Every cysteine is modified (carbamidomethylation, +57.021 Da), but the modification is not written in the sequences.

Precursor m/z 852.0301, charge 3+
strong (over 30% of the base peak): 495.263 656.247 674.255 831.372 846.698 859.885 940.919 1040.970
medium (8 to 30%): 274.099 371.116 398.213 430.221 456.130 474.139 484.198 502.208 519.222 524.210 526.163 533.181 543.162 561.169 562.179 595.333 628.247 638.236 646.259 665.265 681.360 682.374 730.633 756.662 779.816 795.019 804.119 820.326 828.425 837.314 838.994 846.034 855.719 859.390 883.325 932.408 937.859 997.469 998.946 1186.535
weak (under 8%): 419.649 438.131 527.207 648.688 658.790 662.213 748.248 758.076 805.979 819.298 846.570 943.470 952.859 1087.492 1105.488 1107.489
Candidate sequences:
1. GDN[Deamidated]GESIYGPTFEDENFSVPHNK: good, 85%
Modified residues: deamidation on N3
Precursor mass error: -9.7 ppm
Intensity explained: 59%
Bonds covered: 10 of 22
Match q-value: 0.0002
Observed mass: 2553.068 Da
Residues the ladder does not order: G1-G4, G9-E13, D14-N16, S18-V19, H21-K23
Peak identities: 398.21 [y3], 495.26 [y4], 681.36 [y6], 828.43 [y7], 1186.54 [y10], 859.39 [y15++], 940.92 [y16++], 997.47 [y17++], 1040.97 [y18++], 1105.49 [y19++], 474.14 [b5], 561.17 [b6], 674.26 [b7], 837.31 [b8], 932.41 [y16-NH3++], 456.13 [b5-H2O], 543.16 [b6-H2O], 656.25 [b7-H2O], 819.30 [b8-H2O], 533.18 [a6], 646.26 [a7], 846.03 [p-H2O+++], 274.10 [int(GES)], 859.89 [y15++ M+1]

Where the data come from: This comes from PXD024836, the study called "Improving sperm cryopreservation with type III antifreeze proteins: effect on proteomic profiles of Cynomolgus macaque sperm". The sample: organism: Macaca fascicularis; material: sperm. Digest: trypsin. Analysis was carried out on timsTOF Pro.